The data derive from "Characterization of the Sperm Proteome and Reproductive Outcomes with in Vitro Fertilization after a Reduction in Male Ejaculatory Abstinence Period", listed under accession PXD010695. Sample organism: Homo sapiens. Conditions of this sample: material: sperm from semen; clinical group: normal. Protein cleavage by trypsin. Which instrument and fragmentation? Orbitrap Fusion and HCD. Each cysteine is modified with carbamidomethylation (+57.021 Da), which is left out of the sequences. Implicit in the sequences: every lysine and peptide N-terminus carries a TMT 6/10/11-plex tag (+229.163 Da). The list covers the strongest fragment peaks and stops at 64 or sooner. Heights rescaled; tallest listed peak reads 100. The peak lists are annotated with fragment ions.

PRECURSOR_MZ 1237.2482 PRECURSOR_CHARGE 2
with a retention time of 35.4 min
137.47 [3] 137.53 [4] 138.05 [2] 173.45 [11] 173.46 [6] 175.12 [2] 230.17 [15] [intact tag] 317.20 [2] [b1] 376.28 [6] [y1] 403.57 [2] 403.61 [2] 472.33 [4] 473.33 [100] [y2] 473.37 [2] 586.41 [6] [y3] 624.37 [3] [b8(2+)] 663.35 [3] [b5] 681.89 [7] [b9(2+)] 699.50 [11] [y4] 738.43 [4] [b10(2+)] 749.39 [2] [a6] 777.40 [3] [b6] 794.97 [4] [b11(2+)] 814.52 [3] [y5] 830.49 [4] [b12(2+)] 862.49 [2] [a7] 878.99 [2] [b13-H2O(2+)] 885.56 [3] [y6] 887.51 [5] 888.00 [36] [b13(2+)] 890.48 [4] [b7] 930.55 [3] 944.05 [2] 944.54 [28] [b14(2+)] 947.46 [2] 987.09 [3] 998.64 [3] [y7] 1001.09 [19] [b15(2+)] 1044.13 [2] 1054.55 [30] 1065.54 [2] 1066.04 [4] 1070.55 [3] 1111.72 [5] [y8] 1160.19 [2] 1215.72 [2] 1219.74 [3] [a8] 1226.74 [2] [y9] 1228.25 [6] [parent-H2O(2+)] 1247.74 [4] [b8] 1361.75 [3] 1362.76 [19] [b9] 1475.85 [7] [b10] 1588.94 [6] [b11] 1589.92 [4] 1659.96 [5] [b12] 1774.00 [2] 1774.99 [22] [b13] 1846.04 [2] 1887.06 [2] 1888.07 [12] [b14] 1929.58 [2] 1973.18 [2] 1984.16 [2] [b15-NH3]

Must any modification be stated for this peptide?
No, none to report.

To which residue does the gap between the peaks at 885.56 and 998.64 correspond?
The separation is 113.08, consistent with leucine or isoleucine (L/I) at residue mass 113.08.

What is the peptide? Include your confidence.
  SASSTNLKDILADLIPK (confident, 99%)

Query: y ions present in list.
y1, y2, y3, y4, y5, y6, y7, y8 and y9.

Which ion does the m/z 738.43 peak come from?
The peak at m/z 738.43 is assigned to b10(2+), which represents the first 10 residues (SASSTNLKDI), charge 2+.

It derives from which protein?
Citrate synthase, mitochondrial (CS, O75390), residues 27 to 43.

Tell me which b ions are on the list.
b1, b5, b6, b7, b8, b9, b10, b11, b12, b13, b14 and b15.